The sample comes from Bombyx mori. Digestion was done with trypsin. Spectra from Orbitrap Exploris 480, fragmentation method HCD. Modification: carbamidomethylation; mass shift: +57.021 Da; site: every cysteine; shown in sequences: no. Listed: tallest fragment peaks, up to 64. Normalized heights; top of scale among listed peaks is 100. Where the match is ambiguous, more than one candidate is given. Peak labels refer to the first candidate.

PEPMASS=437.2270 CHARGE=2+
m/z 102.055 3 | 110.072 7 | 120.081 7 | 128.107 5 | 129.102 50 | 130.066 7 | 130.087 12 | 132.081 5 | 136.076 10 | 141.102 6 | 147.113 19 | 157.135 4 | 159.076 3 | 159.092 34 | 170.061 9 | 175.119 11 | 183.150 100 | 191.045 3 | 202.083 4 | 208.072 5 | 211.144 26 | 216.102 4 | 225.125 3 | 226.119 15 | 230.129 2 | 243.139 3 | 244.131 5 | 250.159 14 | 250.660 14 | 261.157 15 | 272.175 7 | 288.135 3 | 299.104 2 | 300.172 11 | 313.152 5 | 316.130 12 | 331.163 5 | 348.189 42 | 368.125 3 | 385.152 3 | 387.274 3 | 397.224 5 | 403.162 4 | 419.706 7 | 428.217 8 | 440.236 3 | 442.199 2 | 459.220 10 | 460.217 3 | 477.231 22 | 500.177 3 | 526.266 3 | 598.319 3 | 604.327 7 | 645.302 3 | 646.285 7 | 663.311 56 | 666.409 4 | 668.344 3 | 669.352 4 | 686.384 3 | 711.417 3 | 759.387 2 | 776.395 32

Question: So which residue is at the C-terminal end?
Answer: K = lysine.

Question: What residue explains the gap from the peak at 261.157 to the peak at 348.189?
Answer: The difference is 87.032, which corresponds to serine (S), residue mass 87.032.

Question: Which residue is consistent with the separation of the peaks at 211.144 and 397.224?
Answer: The residue matching the gap of 186.080 is tryptophan (W), residue mass 186.079.

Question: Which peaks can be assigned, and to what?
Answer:
147.113	y1
261.157	y2
348.189	y3
477.231	y4
663.311	y5
776.395	y6
211.144	b2
397.224	b3
526.266	b4
129.102	y1-18
130.087	y1-17
244.131	y2-17
331.163	y3-17
459.220	y4-18
645.302	y5-18
646.285	y5-17
183.150	a2
202.083	int SN
272.175	int LW-28
288.135	int WE-28
300.172	int LW
316.130	int WE
385.152	int WES-18
403.162	int WES
102.055	imm. E
159.092	imm. W

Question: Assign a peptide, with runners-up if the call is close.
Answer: PLWESNK, 99%

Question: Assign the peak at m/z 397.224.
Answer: The peak at m/z 397.224 is assigned to b3, which represents the first 3 residues (PLW), charge 1+.

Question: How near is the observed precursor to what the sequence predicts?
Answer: Calculation gives m/z 437.2269, hence an error of +0.3 ppm.

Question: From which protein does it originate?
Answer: 30K protein 24 (101735775, H9B457), residues 137 to 143.